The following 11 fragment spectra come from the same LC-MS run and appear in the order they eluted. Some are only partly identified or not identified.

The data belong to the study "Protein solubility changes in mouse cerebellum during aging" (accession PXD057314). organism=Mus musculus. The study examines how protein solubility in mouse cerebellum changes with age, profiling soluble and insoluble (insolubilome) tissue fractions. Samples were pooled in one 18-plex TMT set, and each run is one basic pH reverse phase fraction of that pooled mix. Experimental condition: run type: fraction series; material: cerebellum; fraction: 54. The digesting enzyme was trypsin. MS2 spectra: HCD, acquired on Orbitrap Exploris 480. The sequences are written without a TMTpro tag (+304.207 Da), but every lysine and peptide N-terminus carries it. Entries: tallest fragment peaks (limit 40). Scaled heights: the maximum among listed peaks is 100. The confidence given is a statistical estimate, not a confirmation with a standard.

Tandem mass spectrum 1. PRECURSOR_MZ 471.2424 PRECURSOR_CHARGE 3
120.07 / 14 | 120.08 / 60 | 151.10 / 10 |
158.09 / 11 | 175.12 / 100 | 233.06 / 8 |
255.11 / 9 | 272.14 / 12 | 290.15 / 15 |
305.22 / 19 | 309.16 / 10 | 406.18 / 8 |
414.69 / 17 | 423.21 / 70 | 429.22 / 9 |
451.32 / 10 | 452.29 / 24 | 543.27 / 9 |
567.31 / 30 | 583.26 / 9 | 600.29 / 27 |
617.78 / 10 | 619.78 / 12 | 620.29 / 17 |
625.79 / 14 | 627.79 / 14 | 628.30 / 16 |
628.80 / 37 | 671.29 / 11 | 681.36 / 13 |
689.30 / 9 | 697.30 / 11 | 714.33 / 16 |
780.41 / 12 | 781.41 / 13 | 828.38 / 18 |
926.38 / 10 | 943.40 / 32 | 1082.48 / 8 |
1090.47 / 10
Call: FDNNGNRDR
Est. probability: 0.99
Annotation: 120.08 immonium F; 158.09 y1-NH3; 175.12 y1; 272.14 y2-H2O; 290.15 y2; 305.22 cleaved tag; 309.16 y5 2+; 414.69 y7-NH3 2+; 423.21 y7 2+; 429.22 y3-NH3; 452.29 b1; 543.27 y4-NH3; 567.31 b2; 600.29 y5-NH3; 681.36 b3; 714.33 y6-NH3; 828.38 y7-NH3; 943.40 y8-NH3

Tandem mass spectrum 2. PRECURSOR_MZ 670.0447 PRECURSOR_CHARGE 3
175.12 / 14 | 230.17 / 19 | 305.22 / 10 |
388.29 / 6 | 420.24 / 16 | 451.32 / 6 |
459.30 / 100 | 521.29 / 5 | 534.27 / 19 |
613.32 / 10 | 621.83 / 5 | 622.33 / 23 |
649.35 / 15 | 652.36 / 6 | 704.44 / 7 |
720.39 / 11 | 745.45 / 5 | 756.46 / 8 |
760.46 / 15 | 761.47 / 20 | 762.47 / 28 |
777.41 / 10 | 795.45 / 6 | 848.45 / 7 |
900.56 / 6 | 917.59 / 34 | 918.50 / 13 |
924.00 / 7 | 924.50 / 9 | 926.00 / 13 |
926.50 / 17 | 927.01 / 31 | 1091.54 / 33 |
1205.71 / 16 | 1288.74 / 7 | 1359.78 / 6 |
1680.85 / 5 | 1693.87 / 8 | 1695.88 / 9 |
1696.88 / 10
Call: DTQAGAQDPVNKR
Est. probability: 0.99
Annotation: 175.12 y1; 305.22 cleaved tag; 420.24 b1; 459.30 y5 2+; 521.29 b2; 649.35 b3; 704.44 y3-NH3; 720.39 b4; 777.41 b5; 848.45 b6; 900.56 y5-NH3; 917.59 y5; 1091.54 b8; 1288.74 y9; 1359.78 y10

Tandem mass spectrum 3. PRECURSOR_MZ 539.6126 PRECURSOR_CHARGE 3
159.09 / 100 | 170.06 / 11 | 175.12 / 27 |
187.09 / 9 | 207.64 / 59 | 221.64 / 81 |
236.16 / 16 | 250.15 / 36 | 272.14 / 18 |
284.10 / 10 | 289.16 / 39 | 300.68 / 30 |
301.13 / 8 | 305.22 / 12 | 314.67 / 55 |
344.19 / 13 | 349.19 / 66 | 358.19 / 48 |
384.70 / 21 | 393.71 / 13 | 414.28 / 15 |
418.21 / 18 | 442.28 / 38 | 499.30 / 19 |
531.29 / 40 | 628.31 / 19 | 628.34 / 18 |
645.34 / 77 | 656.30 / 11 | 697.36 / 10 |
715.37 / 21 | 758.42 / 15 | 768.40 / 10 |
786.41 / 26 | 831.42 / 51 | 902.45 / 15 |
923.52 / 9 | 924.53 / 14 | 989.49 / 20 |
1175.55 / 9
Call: HGESAWNLENR
Est. probability: 0.99
Annotation: 159.09 immonium W; 175.12 y1; 221.64 b1 2+; 250.15 b2 2+; 272.14 y2-NH3; 289.16 y2; 301.13 internal WN; 305.22 cleaved tag; 314.67 b3 2+; 349.19 b4-H2O 2+; 358.19 b4 2+; 384.70 b5-H2O 2+; 393.71 b5 2+; 414.28 a1; 418.21 y3; 442.28 b1; 499.30 b2; 531.29 y4; 628.31 y5-NH3; 628.34 b3; 645.34 y5; 697.36 b4-H2O; 715.37 b4; 758.42 a5; 768.40 b5-H2O; 786.41 b5; 831.42 y6; 902.45 y7; 989.49 y8; 1175.55 y10

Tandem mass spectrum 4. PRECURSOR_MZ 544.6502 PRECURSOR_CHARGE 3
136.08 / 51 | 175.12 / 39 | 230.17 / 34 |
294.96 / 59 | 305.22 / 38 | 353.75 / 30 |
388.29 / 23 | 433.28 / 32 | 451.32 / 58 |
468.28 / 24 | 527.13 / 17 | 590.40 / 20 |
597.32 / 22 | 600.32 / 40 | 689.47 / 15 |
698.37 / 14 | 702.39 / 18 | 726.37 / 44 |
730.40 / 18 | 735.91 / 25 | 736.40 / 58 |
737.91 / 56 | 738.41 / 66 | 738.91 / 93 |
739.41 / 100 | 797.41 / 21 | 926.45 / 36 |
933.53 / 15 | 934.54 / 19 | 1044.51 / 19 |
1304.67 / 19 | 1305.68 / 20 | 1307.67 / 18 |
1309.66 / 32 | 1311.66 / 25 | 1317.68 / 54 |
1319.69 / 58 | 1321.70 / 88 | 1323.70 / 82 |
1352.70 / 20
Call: YEEAEVRK
Est. probability: 0.99
Annotation: 136.08 immonium Y; 305.22 cleaved tag; 353.75 y3 2+; 451.32 y1; 468.28 b1; 590.40 y2-NH3; 597.32 b2; 689.47 y3-NH3; 698.37 a3; 726.37 b3; 797.41 b4; 926.45 b5

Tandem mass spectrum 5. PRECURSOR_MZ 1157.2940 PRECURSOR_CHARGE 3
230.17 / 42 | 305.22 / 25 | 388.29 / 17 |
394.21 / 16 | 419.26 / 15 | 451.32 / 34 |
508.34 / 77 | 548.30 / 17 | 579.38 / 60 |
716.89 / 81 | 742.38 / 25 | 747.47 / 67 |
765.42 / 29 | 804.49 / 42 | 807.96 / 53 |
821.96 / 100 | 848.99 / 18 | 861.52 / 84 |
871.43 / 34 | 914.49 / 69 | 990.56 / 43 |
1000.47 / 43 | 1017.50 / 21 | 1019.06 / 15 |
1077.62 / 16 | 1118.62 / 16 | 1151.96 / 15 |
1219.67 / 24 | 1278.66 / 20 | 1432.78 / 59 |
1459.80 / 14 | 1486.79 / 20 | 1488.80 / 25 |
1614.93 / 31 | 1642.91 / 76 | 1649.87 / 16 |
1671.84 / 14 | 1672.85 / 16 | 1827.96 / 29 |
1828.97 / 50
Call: NEGHEEKPLPPAQSQTQEGGPAAGK
Est. probability: 0.99
Annotation: 305.22 cleaved tag; 394.21 internal PPAQ; 419.26 b1; 451.32 y1; 508.34 y2; 548.30 b2; 579.38 y3; 716.89 b7 2+; 742.38 b4; 747.47 y5; 765.42 b8 2+; 804.49 y6; 821.96 b9 2+; 861.52 y7; 871.43 b5; 914.49 y16 2+; 990.56 y8; 1000.47 b6; 1118.62 y9; 1219.67 y10; 1432.78 b7; 1614.93 a9; 1642.91 b9; 1827.96 y16; 1828.97 y16 13C

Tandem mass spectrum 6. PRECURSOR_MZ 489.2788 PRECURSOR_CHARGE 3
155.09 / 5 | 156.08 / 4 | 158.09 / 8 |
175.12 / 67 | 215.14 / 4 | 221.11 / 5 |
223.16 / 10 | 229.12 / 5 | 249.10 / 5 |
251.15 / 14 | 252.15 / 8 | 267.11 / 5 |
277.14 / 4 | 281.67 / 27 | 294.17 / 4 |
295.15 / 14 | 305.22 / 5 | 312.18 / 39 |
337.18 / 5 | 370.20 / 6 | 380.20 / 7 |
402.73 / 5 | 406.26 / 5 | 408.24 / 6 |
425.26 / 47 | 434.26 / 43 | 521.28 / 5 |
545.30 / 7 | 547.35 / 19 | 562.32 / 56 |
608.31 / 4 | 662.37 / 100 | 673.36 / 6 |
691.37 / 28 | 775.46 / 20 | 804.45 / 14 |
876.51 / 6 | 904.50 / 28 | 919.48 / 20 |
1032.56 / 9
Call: EIDLEHLHR
Est. probability: 0.99
Annotation: 158.09 y1-NH3; 175.12 y1; 223.16 internal HL-CO; 229.12 internal ID; 249.10 internal EH-H2O; 251.15 internal HL; 267.11 internal EH; 281.67 y4 2+; 294.17 y2-H2O; 295.15 y2-NH3; 305.22 cleaved tag; 312.18 y2; 337.18 y5-H2O 2+; 380.20 internal LEH; 402.73 y6 2+; 406.26 a1; 408.24 y3-NH3; 425.26 y3; 434.26 b1; 521.28 b6 2+; 545.30 y4-NH3; 547.35 b2; 562.32 y4; 662.37 b3; 673.36 y5-H2O; 691.37 y5; 775.46 b4; 804.45 y6; 876.51 a5; 904.50 b5; 919.48 y7; 1032.56 y8

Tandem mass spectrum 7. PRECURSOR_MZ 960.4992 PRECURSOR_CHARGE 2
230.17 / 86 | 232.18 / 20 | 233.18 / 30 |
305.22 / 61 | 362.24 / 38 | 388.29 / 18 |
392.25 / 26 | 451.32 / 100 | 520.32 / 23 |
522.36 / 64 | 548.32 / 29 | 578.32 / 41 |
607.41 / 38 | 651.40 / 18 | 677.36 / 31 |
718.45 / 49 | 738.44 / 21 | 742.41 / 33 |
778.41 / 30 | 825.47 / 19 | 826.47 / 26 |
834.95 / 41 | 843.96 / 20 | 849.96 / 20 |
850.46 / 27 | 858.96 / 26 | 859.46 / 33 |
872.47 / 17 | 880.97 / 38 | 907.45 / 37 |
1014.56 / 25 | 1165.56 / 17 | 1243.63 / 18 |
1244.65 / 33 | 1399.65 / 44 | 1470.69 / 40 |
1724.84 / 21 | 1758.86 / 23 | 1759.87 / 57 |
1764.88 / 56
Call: GWETESTSSEAK
Est. probability: 0.99
Annotation: 305.22 cleaved tag; 362.24 b1; 451.32 y1; 520.32 a2; 522.36 y2; 548.32 b2; 651.40 y3; 677.36 b3; 738.44 y4; 778.41 b4; 825.47 y5; 907.45 b5

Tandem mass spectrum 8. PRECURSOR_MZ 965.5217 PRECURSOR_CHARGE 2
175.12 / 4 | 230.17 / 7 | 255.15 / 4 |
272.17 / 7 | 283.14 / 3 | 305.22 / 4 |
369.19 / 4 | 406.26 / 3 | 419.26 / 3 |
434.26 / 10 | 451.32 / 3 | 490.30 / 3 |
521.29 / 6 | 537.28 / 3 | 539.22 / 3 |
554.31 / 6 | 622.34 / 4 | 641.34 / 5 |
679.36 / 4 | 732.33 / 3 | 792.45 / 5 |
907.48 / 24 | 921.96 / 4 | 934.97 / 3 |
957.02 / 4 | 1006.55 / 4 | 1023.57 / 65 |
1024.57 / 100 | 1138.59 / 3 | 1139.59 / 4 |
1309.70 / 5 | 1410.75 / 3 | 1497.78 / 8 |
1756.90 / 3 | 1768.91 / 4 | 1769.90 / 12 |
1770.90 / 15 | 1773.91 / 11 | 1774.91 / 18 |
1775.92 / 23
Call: ESTGLDPTALSPANPR
Est. probability: 0.99
Annotation: 175.12 y1; 255.15 y2-NH3; 272.17 y2; 283.14 internal PAN; 305.22 cleaved tag; 369.19 y3-NH3; 406.26 a1; 434.26 b1; 521.29 b2; 537.28 y5-NH3; 554.31 y5; 622.34 b3; 641.34 y6; 679.36 b4; 792.45 b5; 907.48 b6; 1023.57 y10; 1138.59 y11; 1139.59 y11 13C

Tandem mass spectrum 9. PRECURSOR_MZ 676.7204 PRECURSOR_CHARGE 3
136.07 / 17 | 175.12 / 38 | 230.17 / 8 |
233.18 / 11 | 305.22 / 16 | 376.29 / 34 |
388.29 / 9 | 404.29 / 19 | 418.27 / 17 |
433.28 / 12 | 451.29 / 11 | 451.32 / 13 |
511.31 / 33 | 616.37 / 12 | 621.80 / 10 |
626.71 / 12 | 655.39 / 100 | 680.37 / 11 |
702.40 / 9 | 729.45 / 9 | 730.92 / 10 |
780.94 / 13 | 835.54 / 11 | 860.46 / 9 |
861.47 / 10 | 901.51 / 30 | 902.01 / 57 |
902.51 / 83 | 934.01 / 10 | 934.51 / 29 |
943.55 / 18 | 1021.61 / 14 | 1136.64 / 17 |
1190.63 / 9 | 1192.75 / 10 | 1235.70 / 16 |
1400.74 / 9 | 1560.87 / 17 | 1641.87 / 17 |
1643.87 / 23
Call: VM(ox)EIVDADEKVR
Est. probability: 0.99
Annotation: 175.12 y1; 305.22 cleaved tag; 376.29 a1; 404.29 b1; 418.27 y4 2+; 511.31 y6 2+; 616.37 b3-CH4SO; 655.39 p-CH4SO 3+; 680.37 b3; 729.45 b4-CH4SO; 835.54 y4; 943.55 b6-CH4SO; 1021.61 y6; 1136.64 y7; 1235.70 y8; 1560.87 y11-CH4SO

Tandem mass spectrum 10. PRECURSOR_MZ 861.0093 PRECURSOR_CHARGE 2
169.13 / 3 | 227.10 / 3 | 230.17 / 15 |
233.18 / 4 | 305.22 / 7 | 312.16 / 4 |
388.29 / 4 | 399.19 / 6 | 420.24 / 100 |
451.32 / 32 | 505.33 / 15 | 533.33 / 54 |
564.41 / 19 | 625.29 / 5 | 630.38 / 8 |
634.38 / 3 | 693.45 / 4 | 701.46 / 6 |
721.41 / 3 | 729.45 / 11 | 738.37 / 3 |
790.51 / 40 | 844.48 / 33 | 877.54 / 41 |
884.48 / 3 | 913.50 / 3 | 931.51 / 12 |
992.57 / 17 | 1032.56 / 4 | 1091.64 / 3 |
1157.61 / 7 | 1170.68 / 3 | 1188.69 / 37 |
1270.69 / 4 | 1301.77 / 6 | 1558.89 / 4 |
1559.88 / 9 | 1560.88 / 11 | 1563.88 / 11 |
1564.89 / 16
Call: DIPVDSPELK
Est. probability: 0.99
Annotation: 227.10 internal PE; 305.22 cleaved tag; 312.16 internal PVD; 399.19 internal PVDS; 420.24 b1; 451.32 y1; 505.33 a2; 533.33 b2; 564.41 y2; 625.29 internal PVDSPE; 630.38 b3; 693.45 y3; 701.46 a4; 729.45 b4; 790.51 y4; 844.48 b5; 877.54 y5; 913.50 b6-H2O; 931.51 b6; 992.57 y6; 1091.64 y7; 1157.61 b8; 1170.68 y8-H2O; 1188.69 y8; 1270.69 b9; 1301.77 y9

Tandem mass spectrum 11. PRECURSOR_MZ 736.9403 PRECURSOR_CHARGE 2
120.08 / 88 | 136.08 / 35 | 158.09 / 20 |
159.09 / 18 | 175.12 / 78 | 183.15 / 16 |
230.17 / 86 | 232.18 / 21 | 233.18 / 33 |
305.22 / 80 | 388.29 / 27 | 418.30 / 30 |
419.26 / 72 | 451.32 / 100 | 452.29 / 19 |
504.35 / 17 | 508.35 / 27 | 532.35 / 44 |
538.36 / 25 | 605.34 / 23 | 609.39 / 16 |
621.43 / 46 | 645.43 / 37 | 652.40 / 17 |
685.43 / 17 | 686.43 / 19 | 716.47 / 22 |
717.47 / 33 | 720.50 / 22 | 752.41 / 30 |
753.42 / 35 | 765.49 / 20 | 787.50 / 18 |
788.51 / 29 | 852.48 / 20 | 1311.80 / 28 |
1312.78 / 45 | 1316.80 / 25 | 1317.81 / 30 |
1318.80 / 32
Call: MWMVAVK
Est. probability: 0.65
Other contenders: another sequence or form (0.35)
Annotation: 159.09 immonium W; 305.22 cleaved tag; 451.32 y1; 621.43 y3; 720.50 y4